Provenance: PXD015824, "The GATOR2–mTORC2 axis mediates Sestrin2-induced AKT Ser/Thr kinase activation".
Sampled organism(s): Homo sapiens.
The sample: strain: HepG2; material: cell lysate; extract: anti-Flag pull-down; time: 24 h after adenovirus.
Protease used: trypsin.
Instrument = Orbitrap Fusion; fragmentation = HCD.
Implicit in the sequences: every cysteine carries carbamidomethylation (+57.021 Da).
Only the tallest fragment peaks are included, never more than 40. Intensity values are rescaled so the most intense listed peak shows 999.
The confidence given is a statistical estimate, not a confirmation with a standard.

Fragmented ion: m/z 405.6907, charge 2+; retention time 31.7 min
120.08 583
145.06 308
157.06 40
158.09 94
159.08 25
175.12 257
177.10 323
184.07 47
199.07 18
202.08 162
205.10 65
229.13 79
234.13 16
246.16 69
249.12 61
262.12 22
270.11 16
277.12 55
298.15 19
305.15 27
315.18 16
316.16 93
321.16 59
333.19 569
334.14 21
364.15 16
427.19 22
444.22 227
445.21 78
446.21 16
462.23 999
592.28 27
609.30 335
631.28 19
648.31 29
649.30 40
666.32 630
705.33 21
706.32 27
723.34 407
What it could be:
- SGGFESAR (almost certain, 99%)
Modified residues: none
Formula: C33H51N11O13
Monoisotopic mass: 809.3668 Da
Explained intensity: 95%
Backbone bonds with an ion: 7 of 7
Protein match: Sestrin-2 (SESN2, P58004)
Measured neutral mass: 809.367 Da
Annotation: y(4) at 462.23, y(6) at 666.32, imm. F at 120.08, y(3) at 333.19, y(7) at 723.34, y(5) at 609.30, GF-CO internal at 177.10, b(2) at 145.06, y(1) at 175.12, y(4)-H2O at 444.22, b(3) at 202.08, y(1)-NH3 at 158.09, y(3)-NH3 at 316.16, y(2)-NH3 at 229.13, y(2) at 246.16, GF internal at 205.10, FE-CO internal at 249.12, FE internal at 277.12, b(3)-H2O at 184.07, y(6)-NH3 at 649.30, y(6)-H2O at 648.31, y(5)++ at 305.15, y(5)-NH3 at 592.28, y(7)-NH3 at 706.32, SA internal at 159.08, GGF internal at 262.12, y(7)-H2O at 705.33, GFE internal at 334.14, FES internal at 364.15, y(3)-H2O at 315.18